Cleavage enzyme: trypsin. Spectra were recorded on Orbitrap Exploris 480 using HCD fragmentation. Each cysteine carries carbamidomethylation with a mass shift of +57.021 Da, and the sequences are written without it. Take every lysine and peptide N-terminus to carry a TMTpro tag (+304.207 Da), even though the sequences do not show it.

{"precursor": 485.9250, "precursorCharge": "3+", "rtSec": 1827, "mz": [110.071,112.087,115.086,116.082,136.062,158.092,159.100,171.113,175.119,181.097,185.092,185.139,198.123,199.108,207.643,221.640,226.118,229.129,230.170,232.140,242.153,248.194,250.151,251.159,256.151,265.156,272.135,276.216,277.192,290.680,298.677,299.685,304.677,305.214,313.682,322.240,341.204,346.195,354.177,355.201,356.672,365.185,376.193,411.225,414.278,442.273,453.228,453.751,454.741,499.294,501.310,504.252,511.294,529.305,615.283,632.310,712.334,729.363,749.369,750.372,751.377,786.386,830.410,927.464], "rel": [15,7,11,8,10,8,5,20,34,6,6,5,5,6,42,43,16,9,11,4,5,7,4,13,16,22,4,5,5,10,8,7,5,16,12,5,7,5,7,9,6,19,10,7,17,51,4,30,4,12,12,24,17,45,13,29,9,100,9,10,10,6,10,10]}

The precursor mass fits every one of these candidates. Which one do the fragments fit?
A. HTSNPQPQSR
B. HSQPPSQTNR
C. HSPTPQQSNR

Candidate C. Looking at matched b and y ions, we get 3 for A, 6 for B and 13 for C.

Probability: 99%
Fragment assignments: y1 175.12; y3 376.19; y4 504.25; y5 632.31; y6 729.36; y6²⁺ 365.19; y7 830.41; y8 927.46; b1 442.27; b1²⁺ 221.64; b2 529.31; b2²⁺ 265.16; b3²⁺ 313.68; y1-NH3 158.09; y2-NH3 272.14; y5-NH3 615.28; y6-NH3 712.33; y6-NH3²⁺ 356.67; b2-H2O 511.29; b2-H2O²⁺ 256.15; b3-H2O²⁺ 304.68; b4-H2O²⁺ 355.20; a1 414.28; a2 501.31; internal-PT-CO 171.11; internal-PT-H2O 181.10; internal-SP 185.09; internal-PQ-CO 198.12; internal-PT 199.11; internal-PQ 226.12; internal-PQQ 354.18; imm. H 110.07; imm. R-NH3 112.09; tag ion 305.21